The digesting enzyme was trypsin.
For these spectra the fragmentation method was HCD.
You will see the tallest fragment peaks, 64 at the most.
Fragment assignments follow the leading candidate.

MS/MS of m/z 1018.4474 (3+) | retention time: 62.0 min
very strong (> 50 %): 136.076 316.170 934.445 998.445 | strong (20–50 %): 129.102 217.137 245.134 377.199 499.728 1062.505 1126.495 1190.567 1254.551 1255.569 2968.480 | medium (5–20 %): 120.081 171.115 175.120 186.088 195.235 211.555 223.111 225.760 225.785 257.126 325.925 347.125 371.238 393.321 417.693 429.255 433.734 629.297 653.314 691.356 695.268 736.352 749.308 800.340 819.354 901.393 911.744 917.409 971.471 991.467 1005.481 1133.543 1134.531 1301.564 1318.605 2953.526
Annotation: 120.08 -> F immonium, 136.08 -> Y immonium, 175.12 -> y1, 186.09 -> int(QG), 217.14 -> a2, 245.13 -> b2, 257.13 -> int(QGA), 316.17 -> b3, 377.20 -> y3, 429.26 -> b4, 499.73 -> y8++, 653.31 -> y5, 691.36 -> b6, 736.35 -> y6-CH4SO, 800.34 -> y6, 901.39 -> y7, 917.41 -> b8-NH3, 934.45 -> b8, 998.45 -> y8, 1005.48 -> y9-CH4SO, 1062.51 -> y10-CH4SO, 1126.50 -> y10, 1133.54 -> y11-CH4SO, 1190.57 -> y12-CH4SO, 1254.55 -> y12
Interpretation: MIALFDNEEVGSDSYQGAGAPTM(+15.99)FEAMR
ID confidence: 90%
Modified residues: oxidation on M23; Calculated mass: 3052.3253 Da; Explained intensity: 73%; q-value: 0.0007